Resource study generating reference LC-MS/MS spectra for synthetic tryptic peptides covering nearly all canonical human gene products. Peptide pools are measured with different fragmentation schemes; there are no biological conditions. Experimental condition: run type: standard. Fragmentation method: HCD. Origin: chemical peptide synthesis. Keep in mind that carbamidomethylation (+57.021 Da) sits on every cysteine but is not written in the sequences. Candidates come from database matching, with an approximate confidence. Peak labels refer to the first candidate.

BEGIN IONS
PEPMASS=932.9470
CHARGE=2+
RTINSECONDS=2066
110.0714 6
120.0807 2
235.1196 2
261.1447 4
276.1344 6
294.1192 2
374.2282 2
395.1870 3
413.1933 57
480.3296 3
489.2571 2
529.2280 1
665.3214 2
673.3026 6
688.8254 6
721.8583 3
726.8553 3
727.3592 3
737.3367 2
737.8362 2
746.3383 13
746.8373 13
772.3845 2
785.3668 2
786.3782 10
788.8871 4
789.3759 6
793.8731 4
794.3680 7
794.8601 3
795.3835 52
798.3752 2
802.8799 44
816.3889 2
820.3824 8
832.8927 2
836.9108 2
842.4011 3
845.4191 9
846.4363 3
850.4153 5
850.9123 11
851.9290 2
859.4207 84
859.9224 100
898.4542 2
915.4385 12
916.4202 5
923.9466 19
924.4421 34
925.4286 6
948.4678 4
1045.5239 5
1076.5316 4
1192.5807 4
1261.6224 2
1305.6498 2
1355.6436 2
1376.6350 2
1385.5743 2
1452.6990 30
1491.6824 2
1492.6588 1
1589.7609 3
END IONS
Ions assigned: y2+ (261.1447) | y3+ (374.2282) | y4+ (489.2571) | y9+ (1045.5239) | y10+ (1192.5807) | y11+ (1355.6436) | y12+ (1452.6990) | y12++ (726.8553) | y13+ (1589.7609) | y13++ (795.3835) | b2+ (276.1344) | b3+ (413.1933) | b5+ (673.3026) | b6+ (820.3824) | b7+ (948.4678) | b8+ (1076.5316) | b10+ (1261.6224) | b11+ (1376.6350) | b11++ (688.8254) | b12+ (1491.6824) | b12++ (746.3383) | b13++ (802.8799) | b14++ (859.4207) | y13-H2O++ (786.3782) | b3-H2O+ (395.1870) | b12-H2O++ (737.3367) | b13-H2O++ (793.8731) | b13-NH3++ (794.3680) | b14-H2O++ (850.4153) | b14-NH3++ (850.9123) | precursor-H2O++ (923.9466) | precursor-NH3++ (924.4421) | internal HP (235.1196) | imm. H (110.0714) | imm. F (120.0807) | y12++ isotope (727.3592) | b12-H2O++ isotope (737.8362) | b12++ isotope (746.8373) | b14++ isotope (859.9224)
Assignment: FQHPYFKQGQDDLLE
Confidence: almost certain
Modifications: none | Calculated monoisotopic mass: 1863.8792 Da | Mass error: +0.2 ppm | Share of listed intensity explained: 87% | Backbone bonds with an ion: 12 of 14 | Neutral mass: 1863.879 Da